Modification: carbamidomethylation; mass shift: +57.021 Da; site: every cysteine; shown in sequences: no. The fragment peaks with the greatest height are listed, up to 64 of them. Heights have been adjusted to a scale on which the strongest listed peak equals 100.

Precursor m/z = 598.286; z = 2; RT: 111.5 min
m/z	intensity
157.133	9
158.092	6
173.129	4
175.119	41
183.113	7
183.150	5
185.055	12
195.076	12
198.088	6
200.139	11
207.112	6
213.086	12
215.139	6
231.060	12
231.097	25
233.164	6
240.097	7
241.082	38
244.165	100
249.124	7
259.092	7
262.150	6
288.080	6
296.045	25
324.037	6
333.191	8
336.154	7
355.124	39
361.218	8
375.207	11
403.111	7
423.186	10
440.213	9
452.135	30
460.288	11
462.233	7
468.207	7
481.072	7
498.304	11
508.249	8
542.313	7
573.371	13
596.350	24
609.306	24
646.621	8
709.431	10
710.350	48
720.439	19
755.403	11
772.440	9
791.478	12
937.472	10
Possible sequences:
* EENITFSMPK: 99%
Modifications: none; Formula: C52H82N12O18S; Calculated monoisotopic mass: 1194.5591 Da; Matched intensity: 44%; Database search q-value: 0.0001; Protein: 4-hydroxy-3-methylbut-2-enyl diphosphate reductase (ispH, Q9HVM7); Position in protein: 298-307; Organism: Pseudomonas aeruginosa; Precursor neutral mass: 1194.557 Da
Explained peaks: [(244.165, "y2"), (710.350, "y6"), (355.124, "b3-H2O"), (241.082, "b2-H2O"), (231.097, "a2"), (609.306, "y5"), (375.207, "y3"), (937.472, "y8"), (249.124, "internal-TF"), (462.233, "y4"), (259.092, "b2"), (336.154, "internal-TFS"), (468.207, "b4-H2O"), (215.139, "internal-IT")]

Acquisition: The biological source of the sample is Pseudomonas aeruginosa PAO1. Peptides were generated by digestion with trypsin. Instrument | Q Exactive.